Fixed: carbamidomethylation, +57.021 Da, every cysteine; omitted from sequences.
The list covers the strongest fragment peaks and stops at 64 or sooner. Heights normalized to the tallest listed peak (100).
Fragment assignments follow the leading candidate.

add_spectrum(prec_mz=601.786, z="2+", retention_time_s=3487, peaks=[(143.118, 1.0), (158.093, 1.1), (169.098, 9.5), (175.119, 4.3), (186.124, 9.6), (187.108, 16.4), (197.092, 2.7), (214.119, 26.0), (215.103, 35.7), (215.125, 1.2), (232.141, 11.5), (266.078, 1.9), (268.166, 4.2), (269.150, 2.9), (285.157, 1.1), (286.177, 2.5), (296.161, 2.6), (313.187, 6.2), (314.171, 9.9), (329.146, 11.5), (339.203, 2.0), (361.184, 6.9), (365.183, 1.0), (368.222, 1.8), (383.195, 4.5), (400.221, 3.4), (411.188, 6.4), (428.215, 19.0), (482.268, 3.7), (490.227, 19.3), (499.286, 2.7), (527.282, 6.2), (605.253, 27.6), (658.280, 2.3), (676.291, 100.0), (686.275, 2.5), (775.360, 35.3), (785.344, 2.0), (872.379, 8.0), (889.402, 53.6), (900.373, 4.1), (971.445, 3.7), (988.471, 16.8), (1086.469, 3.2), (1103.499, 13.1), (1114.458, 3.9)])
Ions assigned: 676.291 y6, 889.402 y8, 215.103 b2, 775.360 y7, 605.253 y5, 214.119 VN internal, 490.227 y4, 428.215 b4, 988.471 y9, 187.108 a2, 1103.499 y10, 232.141 y2, 329.146 DVN internal, 314.171 b3, 186.124 VN-CO internal, 872.379 y8-NH3, 361.184 y3, 411.188 b4-NH3, 313.187 VNV internal, 527.282 b5, 175.119 y1, 400.221 a4, 1086.469 y10-NH3, 499.286 a5, 197.092 b2-H2O, 296.161 b3-H2O, 286.177 a3, 658.280 y6-H2O, 285.157 NVA internal, 158.093 y1-NH3
Putative peptide: VDVNVADEEGR, near certain
Modifications: none
Elemental formula: C48H79N15O21
Calculated mass: 1201.5575 Da
Matched intensity: 90%
Cleavages seen: 10 of 10
Source protein: Acyl-CoA-binding domain-containing protein 6 (ACBD6, E1C483)
Position in protein: 169-179
Protein's organism: Gallus gallus
Order not fixed by the main ion series: none

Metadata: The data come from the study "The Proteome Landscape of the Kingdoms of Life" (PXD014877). The sample: organism: Gallus gallus; fraction: high-pH fraction 7. Digest: trypsin. The fragmentation method was HCD, and the measurements were made on Q Exactive.